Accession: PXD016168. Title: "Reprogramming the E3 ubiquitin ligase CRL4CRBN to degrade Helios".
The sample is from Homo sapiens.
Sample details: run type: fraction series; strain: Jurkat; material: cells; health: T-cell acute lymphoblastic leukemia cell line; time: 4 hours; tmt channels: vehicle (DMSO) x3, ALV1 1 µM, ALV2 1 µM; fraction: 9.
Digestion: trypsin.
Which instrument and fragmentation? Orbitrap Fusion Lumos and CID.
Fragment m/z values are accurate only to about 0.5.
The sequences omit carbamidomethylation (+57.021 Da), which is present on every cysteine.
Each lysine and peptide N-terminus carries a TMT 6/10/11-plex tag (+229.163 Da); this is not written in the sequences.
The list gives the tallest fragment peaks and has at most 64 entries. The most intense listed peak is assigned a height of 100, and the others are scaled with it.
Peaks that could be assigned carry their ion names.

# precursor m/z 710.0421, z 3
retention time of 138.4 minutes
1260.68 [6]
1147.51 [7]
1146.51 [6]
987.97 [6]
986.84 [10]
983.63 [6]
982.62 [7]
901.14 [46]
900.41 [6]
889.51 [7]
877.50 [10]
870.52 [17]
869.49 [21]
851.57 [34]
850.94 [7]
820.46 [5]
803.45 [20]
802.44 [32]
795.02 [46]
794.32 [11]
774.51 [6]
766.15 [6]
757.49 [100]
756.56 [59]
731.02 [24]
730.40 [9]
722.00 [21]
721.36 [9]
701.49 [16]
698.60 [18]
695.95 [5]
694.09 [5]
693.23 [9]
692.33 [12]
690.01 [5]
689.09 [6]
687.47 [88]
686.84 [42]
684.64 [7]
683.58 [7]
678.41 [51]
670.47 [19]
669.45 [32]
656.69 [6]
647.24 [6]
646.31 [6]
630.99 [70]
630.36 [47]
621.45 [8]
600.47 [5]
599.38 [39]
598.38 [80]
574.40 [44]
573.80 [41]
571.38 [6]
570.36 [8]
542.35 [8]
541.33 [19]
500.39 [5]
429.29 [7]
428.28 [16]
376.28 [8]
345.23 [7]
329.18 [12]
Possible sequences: none found
Precursor neutral mass: 2127.104 Da